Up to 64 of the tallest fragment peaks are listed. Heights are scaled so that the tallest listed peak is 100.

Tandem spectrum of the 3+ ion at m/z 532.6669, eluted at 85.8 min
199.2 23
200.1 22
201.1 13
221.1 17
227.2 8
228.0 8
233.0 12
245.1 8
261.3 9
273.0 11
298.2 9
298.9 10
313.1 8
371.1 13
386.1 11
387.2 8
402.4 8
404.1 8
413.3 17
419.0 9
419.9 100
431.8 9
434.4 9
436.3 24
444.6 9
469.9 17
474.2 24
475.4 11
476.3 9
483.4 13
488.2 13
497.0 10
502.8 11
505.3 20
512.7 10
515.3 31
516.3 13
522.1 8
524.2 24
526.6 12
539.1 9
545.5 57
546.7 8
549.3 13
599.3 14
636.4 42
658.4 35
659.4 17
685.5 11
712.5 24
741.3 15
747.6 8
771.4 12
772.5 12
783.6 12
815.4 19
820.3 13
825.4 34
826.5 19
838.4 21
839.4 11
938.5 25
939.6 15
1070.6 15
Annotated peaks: 545.5 y5, 658.4 y6, 825.4 b9, 938.5 b10, 712.5 b8, 474.2 y4, 524.2 b6-H2O, 826.5 b9 iso1, 469.9 b10++, 659.4 y6 iso1, 413.3 b9++, 939.6 b10 iso1, 599.3 b7, 771.4 y7, 526.6 b11++, 546.7 y5 iso1
First choice: KAPSASGLLILASVIR (confidence 99%)
PTMs: none
Molecular formula: C72H130N20O20
Theoretical neutral mass: 1594.9770 Da
Error: +1.2 ppm
Share of listed intensity explained: 33%
Bond coverage: 6 of 15
Source protein: Dynein axonemal assembly factor 5 (Dnaaf5, B9EJR8)
Observed mass: 1594.979 Da

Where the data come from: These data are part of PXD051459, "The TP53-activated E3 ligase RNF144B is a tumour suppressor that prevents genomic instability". Species sampled: Mus musculus. Sample conditions: material: oncogene-expressing (E1A, HRas G12V) mouse embryonic fibroblasts; genotype: control shRNA (Renilla); medium: DMEM with 10% FBS. The peptides result from digestion with trypsin. Data were collected with HCD fragmentation on Orbitrap Eclipse. Fragment tolerance: 0.5 m/z.